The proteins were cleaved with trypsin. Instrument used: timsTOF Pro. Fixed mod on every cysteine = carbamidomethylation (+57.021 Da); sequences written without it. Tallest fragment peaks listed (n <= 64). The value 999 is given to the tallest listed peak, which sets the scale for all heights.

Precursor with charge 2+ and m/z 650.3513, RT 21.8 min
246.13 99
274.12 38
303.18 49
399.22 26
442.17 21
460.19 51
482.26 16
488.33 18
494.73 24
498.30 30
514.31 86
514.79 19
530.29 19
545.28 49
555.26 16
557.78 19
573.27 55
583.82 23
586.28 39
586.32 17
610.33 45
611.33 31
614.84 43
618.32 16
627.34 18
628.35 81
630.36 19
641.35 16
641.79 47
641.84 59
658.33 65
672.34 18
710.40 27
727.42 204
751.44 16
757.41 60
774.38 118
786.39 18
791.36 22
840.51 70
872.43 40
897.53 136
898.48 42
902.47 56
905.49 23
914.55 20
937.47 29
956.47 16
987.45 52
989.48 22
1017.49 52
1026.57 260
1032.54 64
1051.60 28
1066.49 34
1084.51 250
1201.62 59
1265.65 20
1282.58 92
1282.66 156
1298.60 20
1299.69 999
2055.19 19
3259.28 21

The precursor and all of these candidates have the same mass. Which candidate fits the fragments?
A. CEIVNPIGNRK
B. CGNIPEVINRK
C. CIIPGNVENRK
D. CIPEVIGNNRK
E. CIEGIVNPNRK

E: CIEGIVNPNRK. Counting the matched b and y ions gives 1 for A, 0 for B, 2 for C, 2 for D and 11 for E.

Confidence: almost certain, 99%
Ion assignments: parent (1299.69), y_9 (1026.57), y_6 (727.42), y_8 (897.53), a_2 (246.13), y_4 (514.31), y_5 (628.35), y_7 (840.51), parent-NH3 2+ (641.84), b_5 (573.27), b_4 (460.19), a_5 (545.28), b_2 (274.12), y_5-NH3 (611.33), y_6-NH3 (710.40), b_4-H2O (442.17), b_6 (672.34), b_7 (786.39), b_5-H2O (555.26), parent-H2O 2+ (641.35)